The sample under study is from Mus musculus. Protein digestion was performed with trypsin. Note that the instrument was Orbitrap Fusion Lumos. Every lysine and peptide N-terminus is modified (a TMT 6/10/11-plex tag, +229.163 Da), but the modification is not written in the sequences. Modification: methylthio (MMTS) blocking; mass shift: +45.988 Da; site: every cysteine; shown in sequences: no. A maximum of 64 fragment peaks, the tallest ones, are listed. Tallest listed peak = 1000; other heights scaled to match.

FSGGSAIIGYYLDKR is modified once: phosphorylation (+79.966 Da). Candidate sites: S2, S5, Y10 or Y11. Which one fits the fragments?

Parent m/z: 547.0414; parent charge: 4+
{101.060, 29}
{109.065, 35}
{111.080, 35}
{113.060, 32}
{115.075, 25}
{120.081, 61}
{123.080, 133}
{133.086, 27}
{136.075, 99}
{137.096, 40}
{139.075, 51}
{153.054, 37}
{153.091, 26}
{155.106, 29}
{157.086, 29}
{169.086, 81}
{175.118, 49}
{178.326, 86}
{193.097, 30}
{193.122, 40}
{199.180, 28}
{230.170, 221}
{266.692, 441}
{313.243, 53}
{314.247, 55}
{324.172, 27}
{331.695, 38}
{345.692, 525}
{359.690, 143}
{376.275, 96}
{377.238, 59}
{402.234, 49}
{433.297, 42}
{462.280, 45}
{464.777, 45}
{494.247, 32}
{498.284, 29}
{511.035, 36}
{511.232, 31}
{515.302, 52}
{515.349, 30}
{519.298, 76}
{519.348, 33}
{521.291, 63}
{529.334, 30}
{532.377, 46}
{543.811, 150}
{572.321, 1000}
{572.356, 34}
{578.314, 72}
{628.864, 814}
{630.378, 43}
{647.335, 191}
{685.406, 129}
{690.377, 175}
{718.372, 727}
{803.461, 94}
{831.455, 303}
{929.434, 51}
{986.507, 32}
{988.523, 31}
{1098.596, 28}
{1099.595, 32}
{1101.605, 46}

S5 is the site: FSGGS[+79.9663]AIIGYYLDKR. There is a fit between b3 at 521.291 and b4 at 578.314 and S5, and none between b3 at 521.291 and b4 at 578.314 and S2. It is S5, and not Y10, that fits y6 2+ at 543.811, y7 2+ at 572.321 and y8 2+ at 628.864. Agreement with y6 2+ at 543.811, y7 2+ at 572.321 and y8 2+ at 628.864 is found for S5 but not for Y11.

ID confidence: secure, 99%
Peak identities:
* 120.081 = F immonium
* 136.075 = Y immonium
* 175.118 = y1
* 230.170 = whole tag
* 266.692 = y2 2+
* 377.238 = b1
* 462.280 = y5 2+
* 515.349 = y2-NH3
* 521.291 = b3
* 532.377 = y2
* 543.811 = y6 2+
* 572.321 = y7 2+
* 578.314 = b4
* 628.864 = y8 2+
* 630.378 = y3-NH3
* 647.335 = b5-H3PO4
* 685.406 = y9 2+
* 718.372 = b6-H3PO4
* 831.455 = b7-H3PO4
* 929.434 = b7